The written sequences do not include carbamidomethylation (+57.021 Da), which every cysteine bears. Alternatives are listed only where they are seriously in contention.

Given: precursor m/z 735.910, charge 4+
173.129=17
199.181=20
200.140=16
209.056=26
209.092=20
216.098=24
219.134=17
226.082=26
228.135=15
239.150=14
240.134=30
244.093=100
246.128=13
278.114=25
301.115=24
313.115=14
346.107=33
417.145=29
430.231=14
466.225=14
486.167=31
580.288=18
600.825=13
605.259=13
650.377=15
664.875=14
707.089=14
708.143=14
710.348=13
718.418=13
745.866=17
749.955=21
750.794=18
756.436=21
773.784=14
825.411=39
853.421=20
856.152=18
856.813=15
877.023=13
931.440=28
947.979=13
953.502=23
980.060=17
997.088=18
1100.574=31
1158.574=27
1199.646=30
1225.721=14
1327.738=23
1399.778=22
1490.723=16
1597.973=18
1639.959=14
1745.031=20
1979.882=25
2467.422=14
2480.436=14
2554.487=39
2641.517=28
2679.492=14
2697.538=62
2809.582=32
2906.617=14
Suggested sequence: DQGSSSEKIQKLKIAKVFKNSKYNSL 0.90
PTMs: none; Elemental formula: C130H218N36O41; Monoisotopic mass: 2939.6080 Da; From protein: Chymotrypsinogen A (P00766); Residues: 72-97; Species: Bos taurus; Measured neutral mass: 2939.611 Da
Assignments:
m/z 219.134: y2
m/z 825.411: y7
m/z 953.502: y8
m/z 1100.574: y9
m/z 1199.646: y10
m/z 1327.738: y11
m/z 756.436: y13++
m/z 1639.959: y14
m/z 877.023: y15++
m/z 750.794: y19+++
m/z 2697.538: y24
m/z 244.093: b2
m/z 301.115: b3
m/z 226.082: b2-H2O
m/z 216.098: a2

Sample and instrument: The sample analysed here came from Caenorhabditis elegans. Sample details: strain: syp-4::ha(ie29); gfp::cosa-1(meIs8); genotype: HA-tagged SYP-4, GFP-tagged COSA-1; material: meiotic nuclei from germline; time: young adult (48 hours after L1); medium: peptone-enriched nematode growth medium with E. coli OP50; treatment: bait: anti-HA antibody (SYP-4::HA); extract: anti-HA immunoprecipitation, in-gel digestion. Cleavage enzyme: chymotrypsin.